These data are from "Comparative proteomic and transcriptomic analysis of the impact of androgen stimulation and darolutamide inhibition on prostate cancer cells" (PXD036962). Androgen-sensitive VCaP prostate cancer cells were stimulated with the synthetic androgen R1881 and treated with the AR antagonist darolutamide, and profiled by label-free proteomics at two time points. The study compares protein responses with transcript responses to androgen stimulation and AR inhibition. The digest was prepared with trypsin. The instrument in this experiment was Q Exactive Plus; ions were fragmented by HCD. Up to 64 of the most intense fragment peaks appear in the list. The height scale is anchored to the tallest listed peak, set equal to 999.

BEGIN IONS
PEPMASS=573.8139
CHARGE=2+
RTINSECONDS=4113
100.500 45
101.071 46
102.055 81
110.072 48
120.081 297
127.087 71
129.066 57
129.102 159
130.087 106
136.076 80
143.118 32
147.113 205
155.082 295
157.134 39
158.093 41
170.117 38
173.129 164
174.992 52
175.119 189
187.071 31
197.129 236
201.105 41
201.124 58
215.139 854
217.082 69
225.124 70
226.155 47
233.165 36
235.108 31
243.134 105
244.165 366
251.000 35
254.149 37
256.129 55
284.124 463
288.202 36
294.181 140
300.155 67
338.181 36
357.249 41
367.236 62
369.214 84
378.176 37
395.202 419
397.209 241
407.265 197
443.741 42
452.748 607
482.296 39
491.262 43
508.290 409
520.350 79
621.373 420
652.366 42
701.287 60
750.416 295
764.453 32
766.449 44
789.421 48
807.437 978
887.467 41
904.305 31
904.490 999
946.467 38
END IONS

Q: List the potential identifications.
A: ELPGELLGYR (confidence 99%)

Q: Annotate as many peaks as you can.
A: {"a1": 102.055, "int PG-CO": 127.087, "Imm-Y": 136.076, "int PG": 155.082, "y1-NH3": 158.093, "y1": 175.119, "int GE": 187.071, "a2": 215.139, "b2-H2O": 225.124, "b2": 243.134, "int PGE": 284.124, "int GEL": 300.155, "y2": 338.181, "a4": 369.214, "y3-NH3": 378.176, "y3": 395.202, "b4": 397.209, "y8-H2O^2": 443.741, "y8^2": 452.748, "y4-NH3": 491.262, "y4": 508.290, "y5": 621.373, "y6": 750.416, "y7-H2O": 789.421, "y7": 807.437, "y8-NH3": 887.467, "y8": 904.490}

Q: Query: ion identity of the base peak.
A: The ion y8 accounts for m/z 904.490: the last 8 residues (PGELLGYR), charge 1+.

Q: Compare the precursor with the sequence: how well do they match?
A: Taking 573.8113 as the calculated m/z, the error equals +4.5 ppm.

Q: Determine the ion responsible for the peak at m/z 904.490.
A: m/z 904.490 is due to y8, that is, the last 8 residues (PGELLGYR), charge 1+.